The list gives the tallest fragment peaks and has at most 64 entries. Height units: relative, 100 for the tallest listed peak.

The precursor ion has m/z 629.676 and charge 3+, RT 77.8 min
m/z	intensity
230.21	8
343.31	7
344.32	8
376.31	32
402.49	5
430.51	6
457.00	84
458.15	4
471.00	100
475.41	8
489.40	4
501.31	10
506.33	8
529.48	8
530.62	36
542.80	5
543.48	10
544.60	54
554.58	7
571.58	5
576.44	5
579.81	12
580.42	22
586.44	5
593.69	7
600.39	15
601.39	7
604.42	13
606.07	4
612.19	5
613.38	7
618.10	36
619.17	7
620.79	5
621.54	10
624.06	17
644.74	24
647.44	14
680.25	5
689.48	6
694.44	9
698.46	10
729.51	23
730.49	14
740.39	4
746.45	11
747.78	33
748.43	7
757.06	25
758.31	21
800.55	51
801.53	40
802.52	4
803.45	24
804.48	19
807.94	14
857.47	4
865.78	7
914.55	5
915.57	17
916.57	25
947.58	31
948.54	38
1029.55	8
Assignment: [+229.1629]-SLVGC[+57.0215]GHFAEVQVVR
Conf.: 0.99
Modifications: a TMT 6/10/11-plex tag on the N-terminus and carbamidomethylation on C5 | Formula: C80[13C]4H136N23[15N]O23S | Cleavages seen: 10 of 14
Fragment ions:
* 501.31 = y4
* 600.39 = y5
* 729.51 = y6
* 800.55 = y7
* 947.58 = y8
* 542.80 = y9 2+
* 529.48 = b3
* 586.44 = b4
* 746.45 = b5
* 803.45 = b6
* 471.00 = b7 2+
* 544.60 = b8 2+
* 579.81 = b9 2+
* 644.74 = b10 2+
* 758.31 = b12 2+
* 624.06 = prec-H2O 3+
* 601.39 = y5 M+1

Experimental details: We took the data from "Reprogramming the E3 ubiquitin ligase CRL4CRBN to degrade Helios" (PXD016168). Taxon: Homo sapiens. Sample details: run type: fraction series; strain: Jurkat; material: cells; health: T-cell acute lymphoblastic leukemia cell line; time: 4 hours; tmt channels: vehicle (DMSO) x3, ALV1 1 µM, ALV2 1 µM; fraction: 11. Proteins were digested with trypsin. Acquisition details: instrument Orbitrap Fusion Lumos, fragmentation CID. Expect fragment mass errors of up to 0.5 m/z.